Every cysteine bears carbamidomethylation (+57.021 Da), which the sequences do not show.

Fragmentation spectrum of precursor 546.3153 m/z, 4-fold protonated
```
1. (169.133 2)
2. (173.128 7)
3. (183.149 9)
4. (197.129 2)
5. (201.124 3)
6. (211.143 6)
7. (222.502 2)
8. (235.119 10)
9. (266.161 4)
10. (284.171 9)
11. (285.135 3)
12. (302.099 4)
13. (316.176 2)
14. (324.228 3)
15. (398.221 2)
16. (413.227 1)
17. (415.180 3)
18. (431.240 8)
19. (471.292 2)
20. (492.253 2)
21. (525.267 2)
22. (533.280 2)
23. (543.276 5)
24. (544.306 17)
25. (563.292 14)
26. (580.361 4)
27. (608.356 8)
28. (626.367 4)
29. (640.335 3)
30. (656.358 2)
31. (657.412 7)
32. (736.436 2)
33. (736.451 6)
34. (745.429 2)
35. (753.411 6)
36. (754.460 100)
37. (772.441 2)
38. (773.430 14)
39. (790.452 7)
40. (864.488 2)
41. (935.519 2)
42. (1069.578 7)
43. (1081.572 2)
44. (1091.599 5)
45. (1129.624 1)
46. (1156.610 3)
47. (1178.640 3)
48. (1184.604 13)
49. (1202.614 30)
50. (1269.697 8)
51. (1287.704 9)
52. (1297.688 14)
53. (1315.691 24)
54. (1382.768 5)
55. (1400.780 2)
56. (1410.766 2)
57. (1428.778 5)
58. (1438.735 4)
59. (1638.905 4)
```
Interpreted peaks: internal-PV-CO at 169.133; internal-VT-CO at 173.128; internal-PL-CO at 183.149; internal-PV at 197.129; internal-VT at 201.124; internal-PL at 211.143; b2 at 235.119; y2-H2O at 266.161; y2 at 284.171; internal-FH at 285.135; internal-GED at 302.099; b3-H2O at 316.176; internal-LIP at 324.228; internal-IFH at 398.221; y3-H2O at 413.227; internal-GEDL at 415.180; y3 at 431.240; internal-PLIF at 471.292; b5 at 492.253; b11++ at 544.306; b6 at 563.292; internal-PLIFH at 608.356; y5 at 657.412; y6 at 754.460; b8 at 773.430; b11-H2O at 1069.578; b12-H2O at 1184.604; b12 at 1202.614; a13 at 1287.704; b13-H2O at 1297.688; b13 at 1315.691; a14 at 1400.780; b14-H2O at 1410.766; b14 at 1428.778; b16 at 1638.905
Putative peptide: HPVTGAPLKGEDLIPLIFHK
Certainty: near certain
PTMs: none
Theoretical neutral mass: 2181.2310 Da
Intensity explained: 81%
Cleavages seen: 12 of 19
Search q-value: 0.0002

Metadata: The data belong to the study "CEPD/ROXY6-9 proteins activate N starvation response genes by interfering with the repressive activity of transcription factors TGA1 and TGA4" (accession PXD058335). organism=Arabidopsis thaliana. Sample conditions: strain: Col-0; material: root; treatment: biotin 150 µM, 1 h; extract: streptavidin pull-down of biotinylated proteins. The peptides come from proteins digested with trypsin. Which instrument? Q Exactive HF. Where isotope peaks gave a fragment's charge, it was converted to its singly charged m/z.